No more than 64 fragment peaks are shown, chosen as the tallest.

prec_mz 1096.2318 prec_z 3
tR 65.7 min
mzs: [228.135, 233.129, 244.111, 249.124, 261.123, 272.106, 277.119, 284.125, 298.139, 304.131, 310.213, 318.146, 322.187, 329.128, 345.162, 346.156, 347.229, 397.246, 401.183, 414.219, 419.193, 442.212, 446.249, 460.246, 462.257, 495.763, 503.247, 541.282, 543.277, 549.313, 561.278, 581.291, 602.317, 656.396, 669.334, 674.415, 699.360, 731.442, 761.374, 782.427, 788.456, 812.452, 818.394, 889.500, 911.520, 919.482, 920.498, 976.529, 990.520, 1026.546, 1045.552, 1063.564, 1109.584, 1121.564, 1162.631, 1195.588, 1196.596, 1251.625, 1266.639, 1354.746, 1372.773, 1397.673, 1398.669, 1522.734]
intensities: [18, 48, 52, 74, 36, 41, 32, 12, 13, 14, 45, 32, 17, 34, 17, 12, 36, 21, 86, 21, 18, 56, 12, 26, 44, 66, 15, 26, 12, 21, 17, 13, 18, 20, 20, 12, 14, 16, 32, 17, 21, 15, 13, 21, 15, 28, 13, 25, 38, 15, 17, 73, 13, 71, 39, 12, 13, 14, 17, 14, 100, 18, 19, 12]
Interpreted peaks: 228.14 -> internal GGL, 249.12 -> a2, 277.12 -> b2, 310.21 -> internal VPI, 318.15 -> internal PYG, 322.19 -> internal LHA, 329.13 -> internal PC[Propionamide]G, 345.16 -> internal C[Propionamide]GL, 347.23 -> y3, 397.25 -> internal PIVS, 419.19 -> internal PYGT, 442.21 -> internal PC[Propionamide]GL, 462.26 -> y4, 541.28 -> internal PC[Propionamide]GLV, 656.40 -> y6-H2O, 674.42 -> y6, 731.44 -> y7, 788.46 -> y8, 889.50 -> y9, 976.53 -> y10, 1045.55 -> y11-H2O, 1063.56 -> y11, 1162.63 -> y12, 1195.59 -> b10, 1196.60 -> b10 isotope, 1266.64 -> b11, 1354.75 -> y14-H2O, 1372.77 -> y14, 1397.67 -> b12, 1398.67 -> b12 isotope
Candidates: {"FEPC[Propionamide]GLVQLHAMPYGTVPIVSSTGGLVDTVK": "35%"}
Observed mass: 3285.674 Da

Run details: The protease here was trypsin. Fragmentation technique: HCD.